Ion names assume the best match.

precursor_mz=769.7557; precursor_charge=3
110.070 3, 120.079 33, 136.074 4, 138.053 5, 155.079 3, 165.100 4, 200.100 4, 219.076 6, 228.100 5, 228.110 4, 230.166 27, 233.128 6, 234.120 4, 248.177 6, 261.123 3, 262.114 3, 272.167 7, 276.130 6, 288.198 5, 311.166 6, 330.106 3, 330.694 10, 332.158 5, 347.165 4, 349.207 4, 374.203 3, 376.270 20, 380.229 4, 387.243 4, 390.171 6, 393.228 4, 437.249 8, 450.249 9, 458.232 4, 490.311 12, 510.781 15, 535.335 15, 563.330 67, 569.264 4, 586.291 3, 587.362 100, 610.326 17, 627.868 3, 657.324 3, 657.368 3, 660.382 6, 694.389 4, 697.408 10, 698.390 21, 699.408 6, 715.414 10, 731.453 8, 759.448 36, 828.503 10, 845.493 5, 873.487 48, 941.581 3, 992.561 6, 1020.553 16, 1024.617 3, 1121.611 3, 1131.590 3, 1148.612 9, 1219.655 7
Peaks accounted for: 376.270 is y1; 490.311 is y2; 587.362 is y3; 715.414 is y4; 828.503 is y5; 941.581 is y6; 393.228 is b1; 450.249 is b2; 563.330 is b3; 660.382 is b4; 759.448 is b5; 873.487 is b6; 1020.553 is b7; 1148.612 is b8; 1219.655 is b9; 697.408 is y4-H2O; 698.390 is y4-NH3; 1024.617 is y7-CH4SO; 1131.590 is b8-NH3; 535.335 is a3; 731.453 is a5; 845.493 is a6; 992.561 is a7; 200.100 is int(QA); 219.076 is int(AM[Oxidation]); 233.128 is int(M[Oxidation]L-CO); 234.120 is int(NF-CO); 261.123 is int(M[Oxidation]L); 262.114 is int(NF); 276.130 is int(FQ); 311.166 is int(PVN); 332.158 is int(AM[Oxidation]L); 347.165 is int(FQA); 374.203 is int(M[Oxidation]LL); 390.171 is int(NFQ); 458.232 is int(PVNF); 586.291 is int(PVNFQ); 657.324 is int(PVNFQA); 120.079 is immonium F; 136.074 is immonium Y; 230.166 is cleaved tag
Proposed sequence: [TMT6plex]-YGLPVNFQAM[Oxidation]LLQPNK[TMT6plex]
How sure: high
Theoretical neutral mass: 2306.2863 Da
Precursor mass error: -17.7 ppm
Intensity explained: 81%
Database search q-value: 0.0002
From protein: V-type proton ATPase subunit C 1 (Atp6v1c1, Q9Z1G3)
Location: 310-325
Protein's organism: Mus musculus

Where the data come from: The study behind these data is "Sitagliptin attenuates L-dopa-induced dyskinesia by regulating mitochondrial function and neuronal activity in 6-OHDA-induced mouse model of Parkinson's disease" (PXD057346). Sampled organism(s): Mus musculus. Recorded for this sample: run type: fraction series; material: striatum; mixed conditions: vehicle + L-dopa and sitagliptin + L-dopa; fraction: fraction 03. The digestion used trypsin. Mass spectrometer: Orbitrap Exploris 240. Fragmentation method: HCD.